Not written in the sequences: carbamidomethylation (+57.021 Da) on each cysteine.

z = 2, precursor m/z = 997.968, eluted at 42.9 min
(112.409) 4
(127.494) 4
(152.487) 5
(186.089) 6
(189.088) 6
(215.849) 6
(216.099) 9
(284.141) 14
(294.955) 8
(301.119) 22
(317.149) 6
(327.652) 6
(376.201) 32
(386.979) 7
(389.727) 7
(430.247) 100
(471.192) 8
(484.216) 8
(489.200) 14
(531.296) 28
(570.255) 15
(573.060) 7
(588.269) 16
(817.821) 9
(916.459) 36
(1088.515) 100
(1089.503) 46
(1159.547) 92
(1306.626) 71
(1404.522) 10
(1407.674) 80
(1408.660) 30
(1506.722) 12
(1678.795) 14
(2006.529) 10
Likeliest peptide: TSQGDVTFAGDGQEATPWK, probability 0.99
Mods: none
Chemical formula: C86H127N23O32
Share of listed intensity explained: 77%
Taxon: Homo sapiens
Observed mass: 1993.921 Da
Stretches of unproven order: T1-S2, G4-D5, G10-D11, G12-A15, P17-K19
Assignments:
186.089	int. QG
189.088	b2
216.099	int. SQ
284.141	int. PW
301.119	int. QGD
317.149	b3
430.247	y3
471.192	b5-H2O
489.200	b5
531.296	y4
570.255	b6-H2O
588.269	b6
916.459	y8
1088.515	y10
1159.547	y11
1306.626	y12
1407.674	y13
1506.722	y14
1678.795	y16

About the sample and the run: Species of origin: Homo sapiens. Peptides were fragmented with HCD.